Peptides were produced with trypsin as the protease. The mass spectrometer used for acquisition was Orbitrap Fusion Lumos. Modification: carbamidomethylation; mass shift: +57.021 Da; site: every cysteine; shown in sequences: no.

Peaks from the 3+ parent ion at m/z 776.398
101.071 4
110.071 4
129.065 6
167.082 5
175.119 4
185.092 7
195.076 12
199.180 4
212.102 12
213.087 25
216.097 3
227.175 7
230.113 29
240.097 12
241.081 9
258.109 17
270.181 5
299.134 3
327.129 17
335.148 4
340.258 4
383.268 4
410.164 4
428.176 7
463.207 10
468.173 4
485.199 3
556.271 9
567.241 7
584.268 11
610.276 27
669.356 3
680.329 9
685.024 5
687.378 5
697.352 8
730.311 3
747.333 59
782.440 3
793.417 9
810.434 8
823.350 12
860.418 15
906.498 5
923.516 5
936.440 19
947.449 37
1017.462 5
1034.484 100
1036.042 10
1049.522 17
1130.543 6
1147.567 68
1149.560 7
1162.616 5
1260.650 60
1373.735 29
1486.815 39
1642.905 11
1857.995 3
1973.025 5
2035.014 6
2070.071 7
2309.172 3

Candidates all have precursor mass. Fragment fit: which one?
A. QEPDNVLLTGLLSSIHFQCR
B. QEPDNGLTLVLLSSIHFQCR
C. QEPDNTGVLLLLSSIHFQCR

C, i.e. QEPDNTGVLLLLSSIHFQCR. b and y ions matched in the spectrum: 14 for A, 14 for B and 18 for C.

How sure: near certain, 99%
Peak labels: y8 at 1034.484; y9 at 1147.567; y10 at 1260.650; y5 at 747.333; y12 at 1486.815; y7 at 947.449; a2 at 230.113; y11 at 1373.735; y4 at 610.276; int PD at 213.087; b9-H2O at 936.440; int PDN at 327.129; b2 at 258.109; b10-H2O at 1049.522; y6 at 860.418; b8-H2O at 823.350; b2-H2O at 240.097; y14 at 1642.905; int PDNTGV at 584.268; y3 at 463.207; b2-NH3 at 241.081; y18 at 2070.071; int PD-CO at 185.092; int LL at 227.175; int PDNT at 428.176; y9-NH3 at 1130.543; y17 at 1973.025; int GVL at 270.181; y8-NH3 at 1017.462; y11++ at 687.378; b11-H2O at 1162.616; y2 at 335.148; int GVLL at 383.268; y1 at 175.119; immonium H at 110.071; int LL-CO at 199.180; a1 at 101.071; int LLL at 340.258; y16 at 1857.995; int PDNTG at 485.199; y5-NH3 at 730.311; int NT at 216.097